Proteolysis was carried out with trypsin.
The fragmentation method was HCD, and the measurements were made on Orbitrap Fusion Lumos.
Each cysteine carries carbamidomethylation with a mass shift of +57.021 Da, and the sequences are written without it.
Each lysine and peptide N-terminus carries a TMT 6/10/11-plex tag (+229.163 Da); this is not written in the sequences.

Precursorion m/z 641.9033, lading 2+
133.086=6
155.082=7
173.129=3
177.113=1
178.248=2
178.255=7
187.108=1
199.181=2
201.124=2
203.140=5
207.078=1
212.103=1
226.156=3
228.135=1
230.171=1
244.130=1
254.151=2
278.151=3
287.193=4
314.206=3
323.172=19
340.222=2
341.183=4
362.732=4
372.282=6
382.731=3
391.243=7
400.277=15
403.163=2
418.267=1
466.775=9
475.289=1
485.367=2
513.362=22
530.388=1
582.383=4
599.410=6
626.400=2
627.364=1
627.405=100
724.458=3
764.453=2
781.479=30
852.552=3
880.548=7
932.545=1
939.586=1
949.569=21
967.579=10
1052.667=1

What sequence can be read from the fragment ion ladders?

The precursor has m/z 641.9033 and charge 2+, which gives a neutral mass of 1281.792 Da.

b ladder, starting at 1.007 for a proton, read from the N-terminus:
b1 287.193: +286.186 = G with the terminal +229.16
b2 400.277: +113.084 = L/I
b3 513.362: +113.085 = L/I
b4 627.405: +114.043 = N
b5 724.458: +97.053 = P
b6 781.479: +57.021 = G
b7 880.548: +99.069 = V
b8 967.579: +87.031 = S
From the last b ion to the whole peptide (MH+, less water): 297.21 = a stretch of undetermined residues

These singly charged ions give only part of the sequence: GLLNPGVS[gap 297.21]. Read L as L or I.

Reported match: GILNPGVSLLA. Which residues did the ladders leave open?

- LLA: calculated 297.205, observed 297.21
Its calculated mass is 1281.786 Da, and the precursor gives 1281.792.

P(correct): 0.99
Matched peaks: b(4) (627.41); b(6) (781.48); b(3) (513.36); b(8)-H2O (949.57); b(2) (400.28); b(8) (967.58); internal PG (155.08); b(7) (880.55); a(2) (372.28); a(4) (599.41); y(2) (203.14); b(1) (287.19); internal PGVS (341.18); internal SL-CO (173.13); internal SLL (314.21); a(7) (852.55); b(5) (724.46); b(6)-NH3 (764.45); internal SL (201.12); a(3) (485.37); internal PGV (254.15); internal NP (212.10); internal GVS (244.13); internal VS (187.11); tag ion (230.17); a(8) (939.59); internal LN (228.14)